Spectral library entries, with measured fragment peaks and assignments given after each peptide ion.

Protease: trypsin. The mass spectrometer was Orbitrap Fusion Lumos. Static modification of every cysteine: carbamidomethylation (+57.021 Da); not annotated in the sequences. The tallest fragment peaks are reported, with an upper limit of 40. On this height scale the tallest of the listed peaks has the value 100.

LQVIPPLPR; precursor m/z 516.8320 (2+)
    120.080   3
    129.102   1
    131.118   7
    185.164   1
    200.139   2 int QV-28
    208.097   2
    210.124   1
    225.123   7 b2-17
    228.134   2 int QV
    242.150   46 b2
    255.145   2 y2-17
    272.172   3 y2
    308.197   3 int IPP
    323.208   1 b3-18
    324.192   1 b3-17
    341.218   25 b3
    423.260   3
    426.307   1
    427.302   2
    482.309   6 y4
    519.330   3
    561.351   1
    562.335   10 y5-17
    579.361   100 y5
    692.446   29 y6
    791.515   72 y7
    901.562   4
    902.545   6 y8-17
    919.569   3 y8
    1033.599   2
Est. probability: 99%